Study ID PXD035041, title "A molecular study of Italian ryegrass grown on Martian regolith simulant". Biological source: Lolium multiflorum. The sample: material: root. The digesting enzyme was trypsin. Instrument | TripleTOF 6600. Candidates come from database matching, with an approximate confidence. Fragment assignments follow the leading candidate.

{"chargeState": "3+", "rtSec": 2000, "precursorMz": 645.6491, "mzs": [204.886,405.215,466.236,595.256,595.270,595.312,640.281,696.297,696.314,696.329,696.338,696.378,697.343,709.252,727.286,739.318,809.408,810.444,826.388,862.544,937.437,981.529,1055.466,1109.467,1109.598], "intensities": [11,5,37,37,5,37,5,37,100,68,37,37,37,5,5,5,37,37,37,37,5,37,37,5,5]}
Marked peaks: 466.236 = y(4) | 595.270 = y(5) +E | 696.329 = y(6) +T | 809.408 = y(7) +I | 405.215 = y(7)++ | 981.529 = y(9) +TA | 1109.598 = y(10) +Q | 640.281 = b(7) | 727.286 = b(8) +S | 826.388 = b(9) +V | 1055.466 = b(11) +QT | 937.437 = b(10)-NH3 | 1109.467 = b(12)-NH3 | 697.343 = y(6) 13C
Likeliest peptide: AGSDTAHSVQTAITEAGYR (confident, 99%)
Modified residues: none
Formula: C80H127N25O31
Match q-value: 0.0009
Stretches of unproven order: A1-H7, A16-R19